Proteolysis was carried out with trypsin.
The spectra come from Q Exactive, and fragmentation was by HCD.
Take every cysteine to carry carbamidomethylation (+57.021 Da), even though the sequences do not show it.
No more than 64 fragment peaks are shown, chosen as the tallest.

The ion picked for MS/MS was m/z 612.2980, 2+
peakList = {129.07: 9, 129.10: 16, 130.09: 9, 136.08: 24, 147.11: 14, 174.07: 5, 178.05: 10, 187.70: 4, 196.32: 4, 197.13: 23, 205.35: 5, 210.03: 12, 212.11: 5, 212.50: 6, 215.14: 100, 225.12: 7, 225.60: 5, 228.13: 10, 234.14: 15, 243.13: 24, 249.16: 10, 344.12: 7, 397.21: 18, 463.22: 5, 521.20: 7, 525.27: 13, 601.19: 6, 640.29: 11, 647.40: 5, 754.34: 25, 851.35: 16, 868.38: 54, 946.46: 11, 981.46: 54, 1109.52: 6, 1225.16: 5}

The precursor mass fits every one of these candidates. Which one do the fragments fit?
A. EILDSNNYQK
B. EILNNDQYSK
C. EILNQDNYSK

(B)

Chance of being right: 99%
Annotated peaks: {"129.10": "y1-H2O", "130.09": "y1-NH3", "136.08": "imm. Y", "147.11": "y1", "215.14": "a2", "225.12": "b2-H2O", "228.13": "LN internal", "234.14": "y2", "243.13": "b2", "397.21": "y3", "521.20": "NDQY internal", "525.27": "y4", "640.29": "y5", "754.34": "y6", "851.35": "y7-NH3", "868.38": "y7", "981.46": "y8"}